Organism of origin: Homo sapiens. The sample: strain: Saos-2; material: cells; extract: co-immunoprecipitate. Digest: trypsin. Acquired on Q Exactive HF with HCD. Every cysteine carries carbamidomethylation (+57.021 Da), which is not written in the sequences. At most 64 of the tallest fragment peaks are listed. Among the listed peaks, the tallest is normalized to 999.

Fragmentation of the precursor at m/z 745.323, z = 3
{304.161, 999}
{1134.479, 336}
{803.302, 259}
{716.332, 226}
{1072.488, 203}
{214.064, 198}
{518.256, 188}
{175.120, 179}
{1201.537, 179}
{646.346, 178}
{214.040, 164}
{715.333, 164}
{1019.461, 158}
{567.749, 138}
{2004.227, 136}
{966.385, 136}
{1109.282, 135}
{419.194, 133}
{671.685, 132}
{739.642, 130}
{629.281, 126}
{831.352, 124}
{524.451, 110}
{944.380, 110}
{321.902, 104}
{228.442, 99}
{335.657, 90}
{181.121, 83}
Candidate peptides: {"CTSHSETPTVDDEEKVDER": 0.90}
PTMs: only the fixed ones
Formula: C88H140N26O40S
Calculated mass: 2232.9441 Da
Bond coverage: 9 of 18
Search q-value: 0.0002
Species: Homo sapiens
Order not shown by the fragments: C1-S3, H4-T7, P8-V10, D12-E14
Identified fragments:
- 304.16: y2
- 1134.48: y9
- 803.30: b7
- 716.33: y12++
- 518.26: y4
- 175.12: y1
- 646.35: y5
- 1019.46: y8
- 567.75: y9++
- 419.19: y3
- 739.64: prec-NH3+++
- 629.28: y16+++